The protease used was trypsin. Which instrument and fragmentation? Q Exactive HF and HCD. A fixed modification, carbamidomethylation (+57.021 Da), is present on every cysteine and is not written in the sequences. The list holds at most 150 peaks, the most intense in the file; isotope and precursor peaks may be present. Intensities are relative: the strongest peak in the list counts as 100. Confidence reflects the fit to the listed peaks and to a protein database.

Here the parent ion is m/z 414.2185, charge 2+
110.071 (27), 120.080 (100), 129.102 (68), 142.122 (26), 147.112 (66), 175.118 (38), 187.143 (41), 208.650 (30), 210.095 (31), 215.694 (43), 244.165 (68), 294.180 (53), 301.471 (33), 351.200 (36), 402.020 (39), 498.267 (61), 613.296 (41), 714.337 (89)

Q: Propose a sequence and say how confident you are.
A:
1. ITDFGFK 99%

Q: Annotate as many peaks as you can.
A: 120.080 is imm F; 129.102 is y1-18; 147.112 is y1; 187.143 is a2; 294.180 is y2; 351.200 is y3; 498.267 is y4; 613.296 is y5; 714.337 is y6

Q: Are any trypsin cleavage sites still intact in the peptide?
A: None.

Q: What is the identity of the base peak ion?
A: The peak at m/z 120.080 belongs to imm F, i.e. the immonium ion of phenylalanine.

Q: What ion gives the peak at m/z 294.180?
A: The peak at m/z 294.180 belongs to y2, i.e. the last 2 residues (FK), charge 1+.